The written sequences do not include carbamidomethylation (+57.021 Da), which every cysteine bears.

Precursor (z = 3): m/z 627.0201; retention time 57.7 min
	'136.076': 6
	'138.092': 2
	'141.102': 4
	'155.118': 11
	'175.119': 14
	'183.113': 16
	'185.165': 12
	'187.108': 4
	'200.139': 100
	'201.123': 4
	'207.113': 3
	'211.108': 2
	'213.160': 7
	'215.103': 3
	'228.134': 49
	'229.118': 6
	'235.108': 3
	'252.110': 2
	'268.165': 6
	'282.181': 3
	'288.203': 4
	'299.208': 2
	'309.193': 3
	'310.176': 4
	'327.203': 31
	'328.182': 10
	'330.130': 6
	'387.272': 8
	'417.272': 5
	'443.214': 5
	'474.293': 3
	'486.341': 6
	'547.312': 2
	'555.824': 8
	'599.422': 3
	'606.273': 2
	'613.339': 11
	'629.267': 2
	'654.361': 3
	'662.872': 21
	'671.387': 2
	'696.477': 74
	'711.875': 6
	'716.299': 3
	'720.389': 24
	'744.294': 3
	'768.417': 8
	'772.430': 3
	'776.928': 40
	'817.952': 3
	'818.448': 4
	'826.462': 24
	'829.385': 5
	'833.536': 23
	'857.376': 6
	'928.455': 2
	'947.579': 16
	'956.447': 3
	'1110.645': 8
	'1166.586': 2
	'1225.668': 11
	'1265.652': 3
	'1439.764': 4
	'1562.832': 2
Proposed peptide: NLVLDVDYNHPIVVIR, confident, 99%
Error: +1.1 ppm
Bond coverage: 14 of 15
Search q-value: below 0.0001
Taxon: Photorhabdus laumondii
Residues the ladder does not order: N1-L2
Marked peaks: 136.076 [Imm-Y], 175.119 [y(1)], 185.165 [internal LV-28], 187.108 [internal DV-28], 200.139 [a(2)], 201.123 [internal LD-28], 211.108 [b(2)-17], 213.160 [internal LV], 215.103 [internal DV], 228.134 [b(2)], 229.118 [internal LD], 252.110 [internal NH], 288.203 [y(2)], 299.208 [a(3)], 309.193 [b(3)-18], 310.176 [b(3)-17], 327.203 [b(3)], 328.182 [internal VLD], 330.130 [internal DVD], 387.272 [y(3)], 417.272 [y(7)^2], 443.214 [internal LDVD], 474.293 [y(8)^2], 486.341 [y(4)], 547.312 [y(9)-17^2], 555.824 [y(9)^2], 599.422 [y(5)], 613.339 [y(10)^2], 662.872 [y(11)^2], 696.477 [y(6)], 711.875 [y(12)-17^2], 720.389 [y(12)^2], 768.417 [y(13)-17^2], 776.928 [y(13)^2], 817.952 [y(14)-17^2], 818.448 [y(14)-17^2+i], 826.462 [y(14)^2], 833.536 [y(7)], 947.579 [y(8)], 1110.645 [y(9)], 1225.668 [y(10)], 1439.764 [y(12)]

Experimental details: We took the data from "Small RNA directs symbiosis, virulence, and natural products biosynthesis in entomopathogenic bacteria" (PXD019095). Species of origin: Photorhabdus laumondii. Protein cleavage by trypsin. For these measurements the instrument was Q Exactive.